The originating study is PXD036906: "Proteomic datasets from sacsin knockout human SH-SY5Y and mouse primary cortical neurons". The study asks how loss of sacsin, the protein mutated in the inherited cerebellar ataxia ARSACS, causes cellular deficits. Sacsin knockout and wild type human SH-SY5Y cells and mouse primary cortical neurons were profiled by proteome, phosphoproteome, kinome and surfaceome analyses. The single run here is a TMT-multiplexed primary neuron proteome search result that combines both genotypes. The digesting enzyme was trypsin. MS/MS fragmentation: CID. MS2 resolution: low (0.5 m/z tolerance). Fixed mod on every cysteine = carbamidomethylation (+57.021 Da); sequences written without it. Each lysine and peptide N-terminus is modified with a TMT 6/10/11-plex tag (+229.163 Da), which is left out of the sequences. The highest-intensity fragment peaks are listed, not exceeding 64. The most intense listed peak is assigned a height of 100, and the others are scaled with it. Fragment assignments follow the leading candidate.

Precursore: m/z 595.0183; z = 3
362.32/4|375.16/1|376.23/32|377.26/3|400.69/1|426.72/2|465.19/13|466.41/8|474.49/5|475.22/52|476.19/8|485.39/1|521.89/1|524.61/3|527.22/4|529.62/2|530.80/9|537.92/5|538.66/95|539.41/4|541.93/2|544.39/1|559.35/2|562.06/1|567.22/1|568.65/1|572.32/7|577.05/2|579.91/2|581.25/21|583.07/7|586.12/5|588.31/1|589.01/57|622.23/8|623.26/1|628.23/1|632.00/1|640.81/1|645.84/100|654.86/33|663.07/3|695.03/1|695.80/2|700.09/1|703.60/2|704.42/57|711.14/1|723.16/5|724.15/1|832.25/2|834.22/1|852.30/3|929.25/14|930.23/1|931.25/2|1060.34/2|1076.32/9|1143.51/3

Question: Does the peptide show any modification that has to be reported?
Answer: No, nothing to report.

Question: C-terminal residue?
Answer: Lysine (K).

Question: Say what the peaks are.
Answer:
  376.23 y(1) +K
  475.22 y(2) +V
  622.23 y(3) +F
  723.16 y(4) +T
  362.32 y(4) 2+
  852.30 y(5) +E
  426.72 y(5) 2+
  931.25 b(6)
  1060.34 b(7) +E
  530.80 b(7) 2+
  581.25 b(8) 2+ +T
  704.42 b(10) 2+ +FV
  1143.51 b(8)-H2O
  654.86 b(9) 2+ or y(9) 2+
  377.26 y(1) isotope
  623.26 y(3) isotope
  724.15 y(4) isotope

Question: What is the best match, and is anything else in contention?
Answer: VFLENVETFVK (0.99)

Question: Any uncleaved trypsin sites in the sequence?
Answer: Missed cleavages: none.

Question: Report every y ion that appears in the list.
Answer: y1, y2, y3, y4 and y5.

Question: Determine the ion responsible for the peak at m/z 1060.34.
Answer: The ion observed at m/z 1060.34 is b(7). It represents the first 7 residues (VFLENVE), charge 1+.